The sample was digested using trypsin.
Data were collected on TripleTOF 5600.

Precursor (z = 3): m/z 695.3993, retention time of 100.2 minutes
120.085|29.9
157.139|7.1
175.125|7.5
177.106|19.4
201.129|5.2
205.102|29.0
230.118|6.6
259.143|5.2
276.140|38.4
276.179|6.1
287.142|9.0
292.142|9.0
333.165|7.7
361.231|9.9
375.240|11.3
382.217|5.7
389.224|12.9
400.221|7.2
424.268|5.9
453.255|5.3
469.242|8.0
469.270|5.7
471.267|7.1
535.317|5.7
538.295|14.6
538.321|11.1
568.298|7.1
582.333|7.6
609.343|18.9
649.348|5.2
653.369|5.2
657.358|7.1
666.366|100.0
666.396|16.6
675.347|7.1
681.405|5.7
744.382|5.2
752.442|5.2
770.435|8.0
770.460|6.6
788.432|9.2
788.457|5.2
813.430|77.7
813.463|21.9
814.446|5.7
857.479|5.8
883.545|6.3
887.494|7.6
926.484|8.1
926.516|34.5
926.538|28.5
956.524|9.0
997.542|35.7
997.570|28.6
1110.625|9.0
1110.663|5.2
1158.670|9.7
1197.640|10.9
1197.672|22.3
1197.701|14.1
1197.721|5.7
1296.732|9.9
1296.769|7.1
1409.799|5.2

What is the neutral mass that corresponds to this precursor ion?
With 1.00728 as the proton mass, (m/z − 1.00728) × 3 = 2083.176 Da.

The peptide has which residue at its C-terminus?
R, arginine.

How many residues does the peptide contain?
21 residues in total.

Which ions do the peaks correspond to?
375.240 [y3 +VTR] | 538.295 [y4 +Y] | 609.343 [y5 +A] | 666.366 [y6 +G] | 813.430 [y7 +F] | 926.516 [y8 +L] | 997.542 [y9 +A] | 1110.625 [y10 +L] | 1197.672 [y11 +S] | 1296.732 [y12 +V] | 1409.799 [y13 +L] | 389.224 [b4] | 675.347 [b8] | 788.432 [b9 +L] | 887.494 [b10 +V] | 1158.670 [b13 +SLA] | 259.143 [y2-NH3] | 770.435 [b9-H2O] | 956.524 [b11-H2O]

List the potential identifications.
GFAIGSAALVSLALFGAYVTR, probability 99%

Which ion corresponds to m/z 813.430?
Ion y7 is the peak at m/z 813.430: the last 7 residues (FGAYVTR), charge 1+.